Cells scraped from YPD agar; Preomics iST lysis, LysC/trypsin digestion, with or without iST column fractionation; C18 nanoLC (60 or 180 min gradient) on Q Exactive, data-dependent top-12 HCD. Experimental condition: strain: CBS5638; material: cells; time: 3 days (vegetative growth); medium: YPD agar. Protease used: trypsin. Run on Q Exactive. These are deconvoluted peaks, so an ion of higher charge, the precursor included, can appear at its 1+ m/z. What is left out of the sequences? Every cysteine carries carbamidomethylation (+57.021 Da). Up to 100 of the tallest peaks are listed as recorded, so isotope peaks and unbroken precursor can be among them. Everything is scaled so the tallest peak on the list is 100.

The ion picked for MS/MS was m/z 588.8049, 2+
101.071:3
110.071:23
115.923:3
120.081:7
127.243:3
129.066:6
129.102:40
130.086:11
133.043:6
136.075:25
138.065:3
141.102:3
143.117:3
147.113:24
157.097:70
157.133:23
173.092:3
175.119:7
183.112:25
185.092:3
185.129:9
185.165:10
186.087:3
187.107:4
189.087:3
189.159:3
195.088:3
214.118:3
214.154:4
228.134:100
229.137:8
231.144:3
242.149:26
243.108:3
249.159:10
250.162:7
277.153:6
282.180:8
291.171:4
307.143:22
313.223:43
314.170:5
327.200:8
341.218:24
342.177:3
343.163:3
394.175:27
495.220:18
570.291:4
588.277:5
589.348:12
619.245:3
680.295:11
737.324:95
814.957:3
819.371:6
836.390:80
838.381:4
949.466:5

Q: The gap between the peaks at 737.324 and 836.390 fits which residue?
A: The difference is 99.066, which corresponds to valine (V), residue mass 99.068.

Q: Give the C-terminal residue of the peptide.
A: Lysine, symbol K.

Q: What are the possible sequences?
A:
#1 VGAIVGGQTSCK	almost certain, 99%

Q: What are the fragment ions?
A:
- 101.071: imm. Q
- 129.066: GA internal
- 129.102: a2
- 130.086: y1-NH3
- 133.043: imm. C(cam)
- 147.113: y1
- 157.097: b2
- 157.133: AI-CO internal
- 185.129: AI internal
- 186.087: GQ internal
- 189.087: TS internal
- 214.118: VGG internal
- 228.134: b3
- 229.137: b3 13C
- 242.149: GAI internal
- 243.108: GGQ internal
- 307.143: y2
- 313.223: a4
- 327.200: IVGG internal
- 341.218: b4
- 342.177: VGGQ internal
- 394.175: y3
- 495.220: y4
- 737.324: y7
- 819.371: y8-NH3
- 836.390: y8

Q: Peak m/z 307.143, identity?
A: The ion at m/z 307.143 is y2, corresponding to the last 2 residues (CK), charge 1+.